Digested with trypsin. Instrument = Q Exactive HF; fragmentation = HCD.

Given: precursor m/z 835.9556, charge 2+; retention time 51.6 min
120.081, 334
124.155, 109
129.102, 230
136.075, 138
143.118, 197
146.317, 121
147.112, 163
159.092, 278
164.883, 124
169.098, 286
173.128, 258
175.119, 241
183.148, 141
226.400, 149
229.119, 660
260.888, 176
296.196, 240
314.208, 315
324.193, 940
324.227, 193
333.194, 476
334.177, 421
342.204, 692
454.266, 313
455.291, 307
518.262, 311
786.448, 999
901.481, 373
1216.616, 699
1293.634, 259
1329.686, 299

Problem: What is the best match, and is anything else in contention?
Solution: [Acetyl]-VSLISDLDPLKDWK
Confidence: 0.99

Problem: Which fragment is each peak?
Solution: {"y(6)": 786.448, "b(3)-H2O": 324.193, "y(10)": 1216.616, "b(3)": 342.204, "b(2)": 229.119, "y(2)": 333.194, "y(7)": 901.481, "a(3)": 314.208, "int. DPLK": 454.266, "b(4)": 455.291, "y(11)": 1329.686, "immonium W": 159.092, "y(1)-H2O": 129.102, "y(1)": 147.112}

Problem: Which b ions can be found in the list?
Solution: b2, b3 and b4.

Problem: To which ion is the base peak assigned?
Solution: m/z 786.448 is labelled y(6), which refers to the last 6 residues (PLKDWK), charge 1+.

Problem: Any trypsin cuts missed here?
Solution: 1, on the C-terminal side of K11.

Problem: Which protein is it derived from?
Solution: CUGBP Elav-like family member 2 (CELF2, A0A4X1TG54), residues 2 to 15.